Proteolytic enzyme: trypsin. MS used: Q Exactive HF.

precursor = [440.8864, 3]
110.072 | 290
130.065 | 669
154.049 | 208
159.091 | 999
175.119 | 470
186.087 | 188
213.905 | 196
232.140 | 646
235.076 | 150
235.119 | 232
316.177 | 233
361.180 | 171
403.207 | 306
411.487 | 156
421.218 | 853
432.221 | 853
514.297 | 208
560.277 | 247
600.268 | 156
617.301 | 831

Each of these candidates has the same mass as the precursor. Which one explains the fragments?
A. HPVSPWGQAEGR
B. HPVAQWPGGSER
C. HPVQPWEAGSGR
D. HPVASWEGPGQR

Chosen: A (HPVSPWGQAEGR). Totals of matched b and y ions: 8 for A, 2 for B, 3 for C and 2 for D.

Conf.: 0.99
Interpreted peaks:
* 110.072 = immonium H
* 159.091 = immonium W
* 175.119 = y1
* 186.087 = internal GQ
* 232.140 = y2
* 235.119 = b2
* 316.177 = b3-18
* 361.180 = y3
* 403.207 = b4-18
* 421.218 = b4
* 432.221 = y4
* 560.277 = y5
* 600.268 = y6-17
* 617.301 = y6